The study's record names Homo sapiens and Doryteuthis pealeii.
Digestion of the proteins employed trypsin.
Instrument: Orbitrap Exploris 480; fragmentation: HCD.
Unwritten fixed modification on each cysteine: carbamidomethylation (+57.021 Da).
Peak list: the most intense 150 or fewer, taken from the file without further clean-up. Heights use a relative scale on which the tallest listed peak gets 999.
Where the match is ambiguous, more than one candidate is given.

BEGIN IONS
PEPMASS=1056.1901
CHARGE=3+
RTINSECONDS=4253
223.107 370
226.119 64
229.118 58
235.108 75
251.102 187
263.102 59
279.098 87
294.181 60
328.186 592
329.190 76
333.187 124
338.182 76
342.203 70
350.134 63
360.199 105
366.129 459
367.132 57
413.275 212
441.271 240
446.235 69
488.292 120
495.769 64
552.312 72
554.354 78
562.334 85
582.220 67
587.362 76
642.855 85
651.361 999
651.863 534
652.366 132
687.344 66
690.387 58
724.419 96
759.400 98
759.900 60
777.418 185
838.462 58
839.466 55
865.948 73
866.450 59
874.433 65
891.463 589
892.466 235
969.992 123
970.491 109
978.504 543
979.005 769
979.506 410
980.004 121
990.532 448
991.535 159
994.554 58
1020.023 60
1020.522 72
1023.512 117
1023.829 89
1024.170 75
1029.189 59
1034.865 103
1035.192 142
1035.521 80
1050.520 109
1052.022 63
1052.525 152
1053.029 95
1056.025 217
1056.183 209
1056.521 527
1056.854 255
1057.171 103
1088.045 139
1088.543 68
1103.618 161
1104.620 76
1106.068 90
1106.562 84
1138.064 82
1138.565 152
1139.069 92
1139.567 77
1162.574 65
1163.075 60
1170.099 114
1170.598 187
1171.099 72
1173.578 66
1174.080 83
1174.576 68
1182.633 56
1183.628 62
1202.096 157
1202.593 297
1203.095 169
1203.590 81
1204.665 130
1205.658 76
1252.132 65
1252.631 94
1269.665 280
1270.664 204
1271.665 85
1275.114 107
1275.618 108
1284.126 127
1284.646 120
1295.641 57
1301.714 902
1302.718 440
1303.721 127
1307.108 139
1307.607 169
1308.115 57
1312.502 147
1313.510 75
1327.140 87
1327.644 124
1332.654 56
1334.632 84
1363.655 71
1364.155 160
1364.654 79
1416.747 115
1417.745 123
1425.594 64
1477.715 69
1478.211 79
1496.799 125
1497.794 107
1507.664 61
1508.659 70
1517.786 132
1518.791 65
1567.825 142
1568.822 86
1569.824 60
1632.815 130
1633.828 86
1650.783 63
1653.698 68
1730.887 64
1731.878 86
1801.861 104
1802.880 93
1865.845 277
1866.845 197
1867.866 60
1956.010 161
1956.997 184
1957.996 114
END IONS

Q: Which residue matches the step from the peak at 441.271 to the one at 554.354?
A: Between the peaks lies a gap of 113.083, matching leucine or isoleucine (L/I), for which the residue mass is 113.084.

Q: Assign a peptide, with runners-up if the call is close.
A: {"LVDIICEKM[Oxidation]SESLDTDPTLVNSQTKGTR": "firm, 99%"}

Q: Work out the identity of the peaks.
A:
  651.361 y12^2
  1301.714 y12
  328.186 b3
  891.463 y8
  651.863 y12^2 isotope
  990.532 y9
  1302.718 y12 isotope
  1865.845 b16
  441.271 b4
  892.466 y8 isotope
  413.275 a4
  1866.845 b16 isotope
  777.418 y7
  1307.607 y23^2 isotope
  1103.618 y10
  1364.155 y24^2 isotope
  991.535 y9 isotope
  1138.565 b20^2
  1307.108 y23^2
  652.366 y12^2 2nd isotope
  1517.786 y14
  1204.665 y11
  1632.815 y15
  1303.721 y12 2nd isotope
  333.187 y3
  1417.745 y13 isotope
  1416.747 y13
  1050.520 prec-NH3^3
  1275.618 y23-CH4SO^2 isotope
  1275.114 y23-CH4SO^2
  1801.861 b16-CH4SO
  759.400 y14^2
  1139.069 b20^2 isotope
  1633.828 y15 isotope
  562.334 y5
  642.855 y12-NH3^2
  1334.632 b11
  1364.654 y24^2 2nd isotope
  1478.211 y26^2 isotope
  554.354 b5
  1139.567 b20^2 2nd isotope
  329.190 b3 isotope
  1104.620 y10 isotope
  1205.658 y11 isotope
  552.312 y10^2
  1363.655 y24^2
  342.203 int DII
  446.235 y8^2
  1477.715 y26^2
  874.433 y8-NH3
  1518.791 y14 isotope
  1162.574 y21^2
  495.769 y9^2
  759.900 y14^2 isotope
  1163.075 y21^2 isotope
  229.118 int DI
  690.387 y6
  1308.115 y23^2 2nd isotope

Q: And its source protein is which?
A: Rab3 (Q25389, Doryteuthis pealeii), residues 178 to 205 (other genes whose proteins hold it: 1).

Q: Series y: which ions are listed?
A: y3, y5, y6, y7, y8, y9, y10, y11, y12, y13, y14, y15, y21, y23, y24 and y26.